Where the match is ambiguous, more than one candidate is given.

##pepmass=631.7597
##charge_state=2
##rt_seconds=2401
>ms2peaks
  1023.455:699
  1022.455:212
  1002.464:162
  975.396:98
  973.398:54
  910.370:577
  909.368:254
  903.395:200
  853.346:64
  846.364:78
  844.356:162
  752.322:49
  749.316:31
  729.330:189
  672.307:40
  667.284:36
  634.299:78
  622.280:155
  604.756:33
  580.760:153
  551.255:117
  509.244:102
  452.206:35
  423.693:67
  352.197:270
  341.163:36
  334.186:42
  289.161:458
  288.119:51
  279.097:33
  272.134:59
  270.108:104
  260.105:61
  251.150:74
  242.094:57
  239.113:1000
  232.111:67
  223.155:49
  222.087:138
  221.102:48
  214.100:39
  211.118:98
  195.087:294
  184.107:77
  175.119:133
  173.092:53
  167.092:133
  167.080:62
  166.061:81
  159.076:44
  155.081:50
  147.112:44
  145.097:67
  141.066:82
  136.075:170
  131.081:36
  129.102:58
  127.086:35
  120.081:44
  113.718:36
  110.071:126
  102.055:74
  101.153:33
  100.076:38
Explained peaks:
y1 +R 175.119
y2 +N 289.161
y4 +GY 509.244
y5 +Y 672.307
y6 +G 729.330
y7 +D 844.356
y8 +M 975.396
b2 +GT 159.076
b3 +E 288.119
y2-NH3 272.134
b2-H2O 141.066
b3-H2O 270.108
a2 131.081
imm. E 102.055
imm. Y 136.075
Candidate sequences:
* GTEMDGYGYNR: high
Modifications: none; Precursor mass error: +1.2 ppm; Matched intensity: 22%; Bond coverage: 8 of 10; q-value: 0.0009; Source protein: C2H2-type domain-containing protein (AXG93_700s1090, A0A176WNN3); Organism: Marchantia polymorpha; Observed mass: 1261.505 Da; Residues whose order the peaks leave open: G1-T2, G8-Y9

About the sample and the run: Derived from Marchantia polymorpha. Recorded for this sample: run type: fraction series; material: thallus with rhizoids; pooled conditions: Tak-1, Tak-2, Mpfer-1, Mpmri-1; extract: strong cation exchange fractionation; fraction: SCX fraction 5. Digestion: trypsin. Spectra from Q Exactive Plus, fragmentation method HCD.